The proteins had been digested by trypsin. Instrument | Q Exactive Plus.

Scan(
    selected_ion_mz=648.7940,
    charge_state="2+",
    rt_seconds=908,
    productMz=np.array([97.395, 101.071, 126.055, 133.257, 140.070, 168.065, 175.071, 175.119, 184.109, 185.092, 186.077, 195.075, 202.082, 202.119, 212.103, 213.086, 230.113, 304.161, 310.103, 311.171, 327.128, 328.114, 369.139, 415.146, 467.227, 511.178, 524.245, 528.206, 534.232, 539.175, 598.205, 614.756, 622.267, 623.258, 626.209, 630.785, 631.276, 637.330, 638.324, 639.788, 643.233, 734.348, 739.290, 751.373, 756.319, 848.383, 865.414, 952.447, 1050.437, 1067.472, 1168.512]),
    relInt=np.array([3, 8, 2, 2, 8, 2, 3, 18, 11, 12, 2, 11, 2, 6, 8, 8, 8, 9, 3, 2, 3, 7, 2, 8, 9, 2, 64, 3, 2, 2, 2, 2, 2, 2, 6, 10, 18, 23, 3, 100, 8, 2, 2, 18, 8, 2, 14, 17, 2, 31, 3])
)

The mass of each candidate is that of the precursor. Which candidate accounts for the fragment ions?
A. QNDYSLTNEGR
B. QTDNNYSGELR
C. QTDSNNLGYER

Select C (QTDSNNLGYER).

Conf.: near certain, 99%
Fragment matches: a1 (101.07), y1 (175.12), internal SN (202.08), a2 (202.12), b2-H2O (212.10), b2-NH3 (213.09), b2 (230.11), y2 (304.16), b3-H2O (327.13), b3-NH3 (328.11), b4-NH3 (415.15), y3 (467.23), y4 (524.25), b5-H2O (528.21), y5 (637.33), precursor-H2O^2+ (639.79), b6-NH3 (643.23), y6-NH3 (734.35), y6 (751.37), b7-NH3 (756.32), y7-NH3 (848.38), y7 (865.41), y8 (952.45), y9 (1067.47), y10 (1168.51)